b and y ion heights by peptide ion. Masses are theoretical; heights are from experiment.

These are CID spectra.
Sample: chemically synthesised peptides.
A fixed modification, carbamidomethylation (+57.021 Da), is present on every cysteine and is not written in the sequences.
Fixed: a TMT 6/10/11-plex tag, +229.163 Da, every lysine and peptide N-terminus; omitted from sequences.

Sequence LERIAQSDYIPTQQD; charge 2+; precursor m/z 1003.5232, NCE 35
343.254 = 22 "b_1"
390.162 = 22 "y_3"
472.297 = 22 "b_2"
491.210 = 22 "y_4"
571.822 = 217 "b_8^2"
588.262 = 1000 "y_5"
628.398 = 65 "b_3"
653.354 = 130 "b_9^2"
701.346 = 130 "y_6"
709.896 = 261 "b_10^2"
741.482 = 43 "b_4"
758.422 = 87 "b_11^2"
812.519 = 87 "b_5"
832.400 = 22 "y_14^2"
864.410 = 217 "y_7"
872.975 = 65 "b_13^2"
937.004 = 22 "b_14^2"
940.578 = 130 "b_6"
1027.610 = 43 "b_7"
1142.637 = 326 "b_8"
1305.700 = 152 "b_9"
1418.784 = 717 "b_10"

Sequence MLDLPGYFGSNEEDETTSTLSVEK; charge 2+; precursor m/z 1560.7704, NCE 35
474.295 = 70 "b_2"
505.318 = 110 "y_2"
589.322 = 1000 "b_3"
604.387 = 30 "y_3"
691.419 = 250 "y_4"
702.406 = 430 "b_4"
799.459 = 60 "b_5"
804.503 = 60 "y_5"
856.480 = 80 "b_6"
905.551 = 100 "y_6"
905.941 = 20 "y_14^2"
992.583 = 120 "y_7"
1019.543 = 220 "b_7"
1093.630 = 180 "y_8"
1166.612 = 190 "b_8"
1194.678 = 140 "y_9"
1210.071 = 110 "y_20^2"
1223.633 = 80 "b_9"
1266.613 = 20 "y_21^2"
1310.665 = 70 "b_10"
1323.720 = 600 "y_10"
1424.708 = 50 "b_11"
1438.747 = 90 "y_11"
1567.790 = 30 "y_12"
1682.793 = 60 "b_13"
1696.833 = 40 "y_13"
1797.820 = 330 "b_14"
1810.875 = 100 "y_14"
1897.908 = 50 "y_15"
1926.863 = 30 "b_15"
1954.929 = 190 "y_16"

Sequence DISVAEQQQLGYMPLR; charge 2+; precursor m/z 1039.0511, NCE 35
345.197 = 514 "b_1"
385.256 = 200 "y_3"
458.281 = 457 "b_2"
516.296 = 143 "y_4"
545.313 = 486 "b_3"
617.324 = 57 "y_10^2"
644.382 = 571 "b_4"
679.360 = 171 "y_5"
715.419 = 600 "b_5"
717.364 = 57 "y_12^2"
736.381 = 428 "y_6"
766.898 = 29 "y_13^2"
810.414 = 86 "y_14^2"
844.461 = 628 "b_6"
849.465 = 314 "y_7"
866.956 = 257 "y_15^2"
972.520 = 571 "b_7"
977.524 = 514 "y_8"
1100.578 = 171 "b_8"
1105.582 = 171 "y_9"
1228.637 = 257 "b_9"
1233.641 = 771 "y_10"
1341.721 = 314 "b_10"
1362.683 = 628 "y_11"
1398.743 = 114 "b_11"
1433.721 = 1000 "y_12"
1532.789 = 257 "y_13"
1561.806 = 200 "b_12"
1619.821 = 514 "y_14"
1692.846 = 257 "b_13"
1732.905 = 314 "y_15"
1902.983 = 114 "b_15"

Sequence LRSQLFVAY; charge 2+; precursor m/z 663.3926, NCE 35
253.118 = 40 "y_2"
343.254 = 20 "b_1"
357.727 = 30 "b_4^2"
487.803 = 560 "b_6^2"
499.355 = 20 "b_2"
537.337 = 820 "b_7^2"
572.856 = 1000 "b_8^2"
586.387 = 10 "b_3"
714.446 = 20 "b_4"
827.530 = 60 "b_5"
974.598 = 150 "b_6"
983.531 = 20 "y_8"
1073.667 = 110 "b_7"
1144.704 = 30 "b_8"

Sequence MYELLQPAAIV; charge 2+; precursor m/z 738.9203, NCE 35
470.297 = 484 "y_5"
598.356 = 97 "y_6"
653.317 = 32 "b_3"
711.440 = 65 "y_7"
766.401 = 32 "b_4"
879.485 = 161 "b_5"
1007.543 = 1000 "b_6"
1175.633 = 32 "b_8"
1246.670 = 161 "b_9"

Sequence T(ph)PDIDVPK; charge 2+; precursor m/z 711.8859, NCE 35
376.276 = 230 "y_1"
411.184 = 510 "b_1"
473.328 = 490 "y_2"
506.797 = 10 "y_7^2"
572.397 = 480 "y_3"
623.264 = 270 "b_3"
687.424 = 120 "y_4"
736.348 = 70 "b_4"
800.508 = 270 "y_5"
851.375 = 330 "b_5"
950.443 = 200 "b_6"
1012.588 = 1000 "y_7"
1047.496 = 40 "b_7"